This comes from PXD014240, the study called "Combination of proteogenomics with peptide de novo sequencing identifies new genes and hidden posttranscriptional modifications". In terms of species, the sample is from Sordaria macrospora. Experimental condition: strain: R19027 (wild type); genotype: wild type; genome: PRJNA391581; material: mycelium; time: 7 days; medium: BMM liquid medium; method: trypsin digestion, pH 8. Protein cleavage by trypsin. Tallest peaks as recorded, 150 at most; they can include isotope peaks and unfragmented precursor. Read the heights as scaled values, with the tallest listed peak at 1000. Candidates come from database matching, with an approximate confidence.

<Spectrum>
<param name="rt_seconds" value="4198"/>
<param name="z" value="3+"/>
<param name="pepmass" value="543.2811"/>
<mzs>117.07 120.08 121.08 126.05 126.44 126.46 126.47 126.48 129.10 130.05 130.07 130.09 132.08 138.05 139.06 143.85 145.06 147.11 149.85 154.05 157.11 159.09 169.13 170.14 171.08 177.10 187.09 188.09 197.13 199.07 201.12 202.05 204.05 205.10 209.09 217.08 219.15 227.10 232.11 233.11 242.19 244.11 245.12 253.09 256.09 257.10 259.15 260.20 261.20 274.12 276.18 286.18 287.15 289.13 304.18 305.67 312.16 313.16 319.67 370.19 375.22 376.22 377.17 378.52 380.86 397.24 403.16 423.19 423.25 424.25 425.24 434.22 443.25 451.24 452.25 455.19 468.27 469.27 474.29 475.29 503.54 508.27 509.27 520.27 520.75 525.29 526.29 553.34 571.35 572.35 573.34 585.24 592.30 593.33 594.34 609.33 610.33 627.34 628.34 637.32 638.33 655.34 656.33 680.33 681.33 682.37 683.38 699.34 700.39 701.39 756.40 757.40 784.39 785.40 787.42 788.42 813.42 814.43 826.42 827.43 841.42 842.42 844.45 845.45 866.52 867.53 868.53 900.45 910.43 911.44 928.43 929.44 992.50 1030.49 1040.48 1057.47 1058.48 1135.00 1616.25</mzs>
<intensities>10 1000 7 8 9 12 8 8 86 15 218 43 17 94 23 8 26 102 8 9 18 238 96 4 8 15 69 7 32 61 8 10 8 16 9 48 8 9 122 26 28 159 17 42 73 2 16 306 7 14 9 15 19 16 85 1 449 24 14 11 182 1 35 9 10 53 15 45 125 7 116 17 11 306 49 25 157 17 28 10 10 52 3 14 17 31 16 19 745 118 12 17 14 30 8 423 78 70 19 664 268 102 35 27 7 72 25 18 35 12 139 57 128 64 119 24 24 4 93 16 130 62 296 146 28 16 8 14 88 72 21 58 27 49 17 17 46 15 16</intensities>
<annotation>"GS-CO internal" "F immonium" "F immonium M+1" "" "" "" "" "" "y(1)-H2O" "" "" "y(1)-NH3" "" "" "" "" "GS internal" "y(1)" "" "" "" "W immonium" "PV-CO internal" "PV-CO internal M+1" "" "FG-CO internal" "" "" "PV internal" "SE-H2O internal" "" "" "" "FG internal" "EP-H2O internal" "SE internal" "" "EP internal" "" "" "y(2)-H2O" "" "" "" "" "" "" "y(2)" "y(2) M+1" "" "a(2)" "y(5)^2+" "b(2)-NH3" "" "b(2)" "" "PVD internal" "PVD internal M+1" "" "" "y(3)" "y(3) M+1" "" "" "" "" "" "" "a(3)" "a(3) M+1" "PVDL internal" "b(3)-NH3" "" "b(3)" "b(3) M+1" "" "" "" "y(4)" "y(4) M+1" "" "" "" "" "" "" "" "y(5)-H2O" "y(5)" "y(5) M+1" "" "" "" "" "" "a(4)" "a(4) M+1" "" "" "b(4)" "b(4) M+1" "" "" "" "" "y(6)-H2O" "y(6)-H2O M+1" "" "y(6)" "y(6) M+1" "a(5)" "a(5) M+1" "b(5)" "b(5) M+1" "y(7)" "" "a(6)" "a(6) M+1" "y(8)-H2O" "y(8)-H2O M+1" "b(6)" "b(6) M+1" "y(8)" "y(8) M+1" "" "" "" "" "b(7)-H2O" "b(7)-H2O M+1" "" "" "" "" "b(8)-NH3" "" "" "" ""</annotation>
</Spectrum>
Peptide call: RFFWFGSEPVDLK, probability 0.99
Calculated mass: 1626.8195 Da
Error: +1.2 ppm
Share of listed intensity explained: 77%
Bond coverage: 11 of 12
Precursor neutral mass: 1626.821 Da